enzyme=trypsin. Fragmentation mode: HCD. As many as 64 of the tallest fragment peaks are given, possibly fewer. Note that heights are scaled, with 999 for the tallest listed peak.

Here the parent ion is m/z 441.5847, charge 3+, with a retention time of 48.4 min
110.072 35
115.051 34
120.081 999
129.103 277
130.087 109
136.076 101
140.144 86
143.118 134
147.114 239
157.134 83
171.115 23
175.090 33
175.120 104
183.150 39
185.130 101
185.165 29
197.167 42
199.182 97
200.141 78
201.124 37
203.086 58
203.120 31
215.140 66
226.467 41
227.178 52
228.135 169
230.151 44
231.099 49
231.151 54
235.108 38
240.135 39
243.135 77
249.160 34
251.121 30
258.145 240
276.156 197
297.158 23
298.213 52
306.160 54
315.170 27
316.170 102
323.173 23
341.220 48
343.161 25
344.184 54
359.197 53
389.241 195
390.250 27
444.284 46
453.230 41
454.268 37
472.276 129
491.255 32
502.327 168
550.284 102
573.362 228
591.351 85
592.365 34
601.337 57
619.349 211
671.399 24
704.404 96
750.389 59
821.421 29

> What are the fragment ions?
120.081 -> imm. F, 129.103 -> y1-H2O, 130.087 -> y1-NH3, 147.114 -> y1, 157.134 -> AL-CO internal, 175.090 -> MA-CO internal, 185.130 -> AL internal, 199.182 -> LI-CO internal, 203.086 -> MA internal, 215.140 -> EL-CO internal, 227.178 -> LI internal, 230.151 -> b2, 231.099 -> TE internal, 243.135 -> EL internal, 258.145 -> y2-H2O, 276.156 -> y2, 298.213 -> ALI internal, 316.170 -> MAL internal, 344.184 -> TEL internal, 359.197 -> b3, 389.241 -> y3, 444.284 -> a4, 454.268 -> b4-H2O, 472.276 -> b4, 491.255 -> TELF internal, 502.327 -> y4, 573.362 -> y5, 591.351 -> a5, 601.337 -> b5-H2O, 619.349 -> b5, 704.404 -> y6, 750.389 -> b6, 821.421 -> b7

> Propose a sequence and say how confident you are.
KTELFMALIEK [secure]